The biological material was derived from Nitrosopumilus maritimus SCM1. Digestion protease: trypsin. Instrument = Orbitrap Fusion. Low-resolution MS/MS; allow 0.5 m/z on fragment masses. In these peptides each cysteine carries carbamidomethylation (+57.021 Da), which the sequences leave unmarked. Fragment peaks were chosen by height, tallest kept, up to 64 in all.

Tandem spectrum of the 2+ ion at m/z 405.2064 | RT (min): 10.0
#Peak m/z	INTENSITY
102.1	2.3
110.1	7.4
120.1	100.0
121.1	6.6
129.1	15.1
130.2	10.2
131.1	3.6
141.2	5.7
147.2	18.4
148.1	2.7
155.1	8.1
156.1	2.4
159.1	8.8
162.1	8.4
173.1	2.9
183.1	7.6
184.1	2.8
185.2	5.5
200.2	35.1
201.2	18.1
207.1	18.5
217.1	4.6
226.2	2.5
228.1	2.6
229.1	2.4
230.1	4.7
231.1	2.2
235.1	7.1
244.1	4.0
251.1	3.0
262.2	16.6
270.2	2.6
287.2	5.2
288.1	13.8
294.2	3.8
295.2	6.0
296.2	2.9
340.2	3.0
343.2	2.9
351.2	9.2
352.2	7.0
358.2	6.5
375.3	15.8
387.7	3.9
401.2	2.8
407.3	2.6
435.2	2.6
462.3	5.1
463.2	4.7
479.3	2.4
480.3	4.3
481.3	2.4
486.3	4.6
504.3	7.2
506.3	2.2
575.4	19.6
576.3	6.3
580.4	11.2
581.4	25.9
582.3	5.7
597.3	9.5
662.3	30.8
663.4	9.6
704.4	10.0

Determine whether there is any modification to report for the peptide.
No, nothing to report.

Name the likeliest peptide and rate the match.
FSAELDK [0.99]

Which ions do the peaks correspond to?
[(147.2, "y1"), (262.2, "y2"), (375.3, "y3"), (504.3, "y4"), (575.4, "y5"), (662.3, "y6"), (235.1, "b2"), (435.2, "b4"), (663.4, "b6"), (129.1, "y1-H2O"), (358.2, "y3-NH3"), (486.3, "y4-H2O"), (217.1, "b2-H2O"), (207.1, "a2"), (288.1, "b3-H2O or y5²⁺"), (576.3, "y5 M+1")]

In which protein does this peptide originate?
Carbamoyl phosphate synthase arginine-specific large chain (Nmar_1085, A9A4K3), residues 675 to 681.

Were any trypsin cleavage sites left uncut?
No, none.

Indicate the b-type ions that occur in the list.
b2, b4 and b6.

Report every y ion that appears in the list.
y1, y2, y3, y4, y5 and y6.